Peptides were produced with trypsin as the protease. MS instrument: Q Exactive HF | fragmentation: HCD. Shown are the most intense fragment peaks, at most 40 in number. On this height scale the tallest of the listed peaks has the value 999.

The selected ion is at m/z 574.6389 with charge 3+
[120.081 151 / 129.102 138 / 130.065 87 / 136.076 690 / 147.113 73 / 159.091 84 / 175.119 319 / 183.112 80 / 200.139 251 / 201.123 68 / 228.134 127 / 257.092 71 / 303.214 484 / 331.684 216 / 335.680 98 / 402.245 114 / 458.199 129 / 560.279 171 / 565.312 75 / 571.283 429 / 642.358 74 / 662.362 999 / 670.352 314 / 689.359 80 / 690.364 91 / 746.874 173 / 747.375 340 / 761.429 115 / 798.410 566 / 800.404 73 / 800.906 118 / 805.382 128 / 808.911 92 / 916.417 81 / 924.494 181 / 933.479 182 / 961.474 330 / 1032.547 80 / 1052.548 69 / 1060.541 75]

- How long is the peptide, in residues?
  Its length is 14 residues.

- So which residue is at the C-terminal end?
  Arginine, i.e. R.

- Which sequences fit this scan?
  RDGEIVQYVPFDKR (very strong, 99%)

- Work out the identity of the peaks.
  m/z 120.08: Imm-F
m/z 136.08: Imm-Y
m/z 175.12: y1
m/z 200.14: internal-VQ-28
m/z 228.13: internal-VQ
m/z 303.21: y2
m/z 331.68: y5^2
m/z 335.68: b6^2
m/z 458.20: b4
m/z 565.31: y4
m/z 571.28: b5
m/z 642.36: a6
m/z 662.36: y5
m/z 670.35: b6
m/z 761.43: y6
m/z 798.41: b7
m/z 924.49: y7
m/z 933.48: a8
m/z 961.47: b8
m/z 1032.55: a9
m/z 1052.55: y8
m/z 1060.54: b9

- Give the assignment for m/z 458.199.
  The ion observed at m/z 458.199 is b4. It represents the first 4 residues (RDGE), charge 1+.